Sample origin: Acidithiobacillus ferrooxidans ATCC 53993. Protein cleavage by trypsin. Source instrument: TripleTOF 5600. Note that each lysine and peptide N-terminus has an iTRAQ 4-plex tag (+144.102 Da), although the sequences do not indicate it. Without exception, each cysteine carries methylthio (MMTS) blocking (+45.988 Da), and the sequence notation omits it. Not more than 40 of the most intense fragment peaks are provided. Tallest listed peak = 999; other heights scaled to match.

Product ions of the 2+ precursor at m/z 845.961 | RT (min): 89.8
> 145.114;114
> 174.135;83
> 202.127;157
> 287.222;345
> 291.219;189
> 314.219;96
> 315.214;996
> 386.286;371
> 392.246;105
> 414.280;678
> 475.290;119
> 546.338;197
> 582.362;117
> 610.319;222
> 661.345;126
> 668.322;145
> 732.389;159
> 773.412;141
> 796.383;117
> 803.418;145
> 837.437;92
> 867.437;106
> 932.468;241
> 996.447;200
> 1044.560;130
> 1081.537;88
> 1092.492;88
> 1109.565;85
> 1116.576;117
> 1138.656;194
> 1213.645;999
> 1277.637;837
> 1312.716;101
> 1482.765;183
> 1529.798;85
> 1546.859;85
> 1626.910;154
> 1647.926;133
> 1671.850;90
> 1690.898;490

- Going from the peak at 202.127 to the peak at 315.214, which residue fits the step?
  The spacing comes out at 113.087. That corresponds to leucine or isoleucine (L/I), residue mass 113.084.

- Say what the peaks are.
  * 291.219 = y1
* 610.319 = y4
* 796.383 = y6
* 867.437 = y7
* 1109.565 = y9
* 1277.637 = y11
* 202.127 = b1
* 315.214 = b2
* 414.280 = b3
* 582.362 = b5
* 932.468 = y8-CH4SO
* 1213.645 = y11-CH4SO
* 1312.716 = y12-CH4SO
* 174.135 = a1
* 287.222 = a2
* 386.286 = a3
* 837.437 = prec-NH3++

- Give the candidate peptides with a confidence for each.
    GLVPAIEAADAM[Oxidation]TK (confidence 99%)

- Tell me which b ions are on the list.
  b1, b2, b3 and b5.

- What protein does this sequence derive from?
  CsoS1B (csoS1B, Q9X5Z8), residues 18 to 31 (not unique: other genes encoding it, 4).

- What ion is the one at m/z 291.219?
  The ion observed at m/z 291.219 is y1. It represents the last residue (K), charge 1+.

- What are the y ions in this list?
  y1, y4, y6, y7, y9 and y11.